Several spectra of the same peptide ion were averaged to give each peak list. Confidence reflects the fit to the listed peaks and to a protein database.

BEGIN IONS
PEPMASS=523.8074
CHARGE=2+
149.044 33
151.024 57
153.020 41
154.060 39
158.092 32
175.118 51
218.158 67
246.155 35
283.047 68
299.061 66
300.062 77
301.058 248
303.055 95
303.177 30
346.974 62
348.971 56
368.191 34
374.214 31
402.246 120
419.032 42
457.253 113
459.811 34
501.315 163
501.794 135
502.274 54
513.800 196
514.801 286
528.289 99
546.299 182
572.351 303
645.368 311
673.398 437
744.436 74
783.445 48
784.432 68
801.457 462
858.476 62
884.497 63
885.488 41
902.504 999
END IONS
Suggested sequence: [iTRAQ4plex]-TQTAVVQR
Reliability: 0.99
Other possibilities: none
PTMs: an iTRAQ 4-plex tag on the N-terminus | Formula: C41[13C]3H79N14[15N]O14 | Calculated monoisotopic mass: 1045.6002 Da | Residues whose order the peaks leave open: none
Peak annotations: 158.092: y1-NH3; 175.118: y1; 246.155: b1; 303.177: y2; 374.214: b2; 402.246: y3; 457.253: b3-H2O; 501.315: y4; 514.801: prec-H2O^2; 528.289: b4-H2O; 546.299: b4; 572.351: y5; 645.368: b5; 673.398: y6; 744.436: b6; 783.445: y7-H2O; 784.432: y7-NH3; 801.457: y7

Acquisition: Species of origin: Plasmodium falciparum. The technique used to fragment the peptides was HCD.